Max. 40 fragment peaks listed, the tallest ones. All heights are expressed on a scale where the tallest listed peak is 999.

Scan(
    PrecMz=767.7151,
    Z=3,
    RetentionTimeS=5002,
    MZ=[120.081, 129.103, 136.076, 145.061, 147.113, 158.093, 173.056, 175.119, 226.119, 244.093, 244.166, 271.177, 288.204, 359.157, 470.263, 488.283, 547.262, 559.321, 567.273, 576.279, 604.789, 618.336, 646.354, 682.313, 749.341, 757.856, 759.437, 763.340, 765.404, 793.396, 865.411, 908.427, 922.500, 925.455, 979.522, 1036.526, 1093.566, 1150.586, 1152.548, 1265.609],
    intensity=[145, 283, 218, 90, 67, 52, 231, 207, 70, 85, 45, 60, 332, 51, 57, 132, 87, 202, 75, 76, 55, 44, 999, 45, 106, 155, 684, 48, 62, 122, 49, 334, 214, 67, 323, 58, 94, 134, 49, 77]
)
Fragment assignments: 175.12 is y1, 288.20 is y2, 488.28 is y4, 559.32 is y5, 646.35 is y6, 759.44 is y7, 922.50 is y8, 979.52 is y9, 1093.57 is y10, 1150.59 is y11, 1265.61 is y12, 173.06 is b1, 244.09 is b2, 547.26 is b4, 793.40 is b6, 908.43 is b7, 1036.53 is b8, 576.28 is b9++, 604.79 is b10++, 158.09 is y1-NH3, 271.18 is y2-NH3, 567.27 is b9-H2O++, 763.34 is b13-NH3++, 145.06 is a1, 765.40 is a6, 359.16 is DKD internal, 120.08 is F immonium, 136.08 is Y immonium
Best hit: [Carbamyl]-EAFRVFDKDGNGYISAAELR
Estimated confidence: 99%
Modifications: carbamylation on the N-terminus; Chemical formula: C101H153N29O33; Calculated monoisotopic mass: 2300.1186 Da; Precursor mass error: +2.1 ppm; Bonds covered: 16 of 19; Observed mass: 2300.123 Da

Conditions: In terms of species, the sample is from Homo sapiens. Recorded for this sample: clinical group: histologically normal; time: fetal; material: heart; extract: basic reversed-phase peptide fractionation; method: basic reversed-phase fractionation, LTQ Orbitrap Elite; fraction: 07. For digestion, trypsin was used. The technique used to fragment the peptides was HCD.